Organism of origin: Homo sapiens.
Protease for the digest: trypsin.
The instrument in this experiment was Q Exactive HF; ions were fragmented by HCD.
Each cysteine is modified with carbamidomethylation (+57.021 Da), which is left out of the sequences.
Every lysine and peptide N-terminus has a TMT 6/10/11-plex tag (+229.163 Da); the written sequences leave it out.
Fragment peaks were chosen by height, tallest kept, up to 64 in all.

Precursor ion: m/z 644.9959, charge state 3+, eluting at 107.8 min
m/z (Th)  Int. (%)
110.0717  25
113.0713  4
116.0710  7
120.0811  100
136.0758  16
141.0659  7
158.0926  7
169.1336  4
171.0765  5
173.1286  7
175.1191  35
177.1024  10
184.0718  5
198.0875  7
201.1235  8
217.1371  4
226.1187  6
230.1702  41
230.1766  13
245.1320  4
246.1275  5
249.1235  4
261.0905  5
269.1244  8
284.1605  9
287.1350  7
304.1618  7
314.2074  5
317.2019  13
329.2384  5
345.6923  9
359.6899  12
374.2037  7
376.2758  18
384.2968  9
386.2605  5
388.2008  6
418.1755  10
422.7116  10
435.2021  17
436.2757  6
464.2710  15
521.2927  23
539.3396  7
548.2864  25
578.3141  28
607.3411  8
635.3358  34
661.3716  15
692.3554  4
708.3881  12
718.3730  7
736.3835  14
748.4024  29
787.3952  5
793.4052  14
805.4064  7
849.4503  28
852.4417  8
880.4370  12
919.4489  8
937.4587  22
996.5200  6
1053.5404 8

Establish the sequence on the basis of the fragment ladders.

The precursor has m/z 644.9959 and charge 3+, which gives a neutral mass of 1931.966 Da.

With water plus a proton (19.018) as the starting point, the y ladder from the C-terminus reads:
y1 175.1191: +156.1013 = R
y2 304.1618: +129.0427 = E
y3 435.2021: +131.0403 = M
y4 548.2864: +113.0843 = L/I
y5 661.3716: +113.0852 = L/I
y6 748.4024: +87.0308 = S
y7 849.4503: +101.0479 = T
y8 996.5200: +147.0697 = F
y9 1053.5404: +57.0204 = G
MH+ exceeds the last y ion by 879.43, corresponding to a gap, not read here

For the b series, read from the N-terminus and start from a proton (1.007):
b1 317.2019: +316.1946 = S with the terminal +229.16
b2 464.2710: +147.0691 = F
b3 521.2927: +57.0217 = G
b4 578.3141: +57.0214 = G
b5 635.3358: +57.0217 = G
b6 736.3835: +101.0477 = T
b7 793.4052: +57.0217 = G
b8 880.4370: +87.0318 = S
b9 937.4587: +57.0217 = G

Matched to SFGGGTGSGFTSLLMER, 1931.961 Da calc. Telling L from I takes more than these masses.

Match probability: 99%
Matched peaks:
175.1191	y1
304.1618	y2
435.2021	y3
548.2864	y4
661.3716	y5
748.4024	y6
849.4503	y7
996.5200	y8
1053.5404	y9
317.2019	b1
464.2710	b2
521.2927	b3
578.3141	b4
635.3358	b5
736.3835	b6
793.4052	b7
880.4370	b8
937.4587	b9
158.0926	y1-NH3
287.1350	y2-NH3
418.1755	y3-NH3
718.3730	b6-H2O
919.4489	b9-H2O
436.2757	a2
607.3411	a5
708.3881	a6
852.4417	a8
173.1286	internal SL-CO
201.1235	internal SL
217.1371	internal LM-CO
245.1320	internal LM
249.1235	internal FT
261.0905	internal ME
314.2074	internal SLL
120.0811	imm F
230.1702	whole tag